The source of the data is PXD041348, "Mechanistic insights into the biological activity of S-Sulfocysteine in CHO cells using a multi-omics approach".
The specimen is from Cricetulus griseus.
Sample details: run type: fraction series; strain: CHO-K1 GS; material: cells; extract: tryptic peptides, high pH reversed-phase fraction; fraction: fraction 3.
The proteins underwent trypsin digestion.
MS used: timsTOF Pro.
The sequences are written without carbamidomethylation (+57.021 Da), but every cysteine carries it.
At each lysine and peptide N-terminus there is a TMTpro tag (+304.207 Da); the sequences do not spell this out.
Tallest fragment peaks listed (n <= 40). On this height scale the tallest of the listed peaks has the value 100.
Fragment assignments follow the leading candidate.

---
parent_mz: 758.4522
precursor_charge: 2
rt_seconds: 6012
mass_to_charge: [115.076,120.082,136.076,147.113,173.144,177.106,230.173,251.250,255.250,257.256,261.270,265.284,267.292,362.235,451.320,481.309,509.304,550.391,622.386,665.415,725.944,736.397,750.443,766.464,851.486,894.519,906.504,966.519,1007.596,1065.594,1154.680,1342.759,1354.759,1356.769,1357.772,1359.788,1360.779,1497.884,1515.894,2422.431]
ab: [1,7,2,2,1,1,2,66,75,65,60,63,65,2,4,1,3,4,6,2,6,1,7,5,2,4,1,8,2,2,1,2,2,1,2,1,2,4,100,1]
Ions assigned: y1+ = 451.320, y2+ = 550.391, y3+ = 665.415, y4+ = 766.464, y5+ = 894.519, y6+ = 1007.596, y7+ = 1154.680, b1+ = 362.235, b2+ = 509.304, b3+ = 622.386, b4+ = 750.443, b5+ = 851.486, b6+ = 966.519, b7+ = 1065.594, a2+ = 481.309, prec+ = 1515.894, imm. F = 120.082
Call: GFLQTDVK (confidence 0.90)
Mods: only the fixed ones
Precursor error: -3.6 ppm
Share of listed intensity explained: 27%
Cleavages seen: 7 of 7
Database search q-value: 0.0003
Order taken from the database: none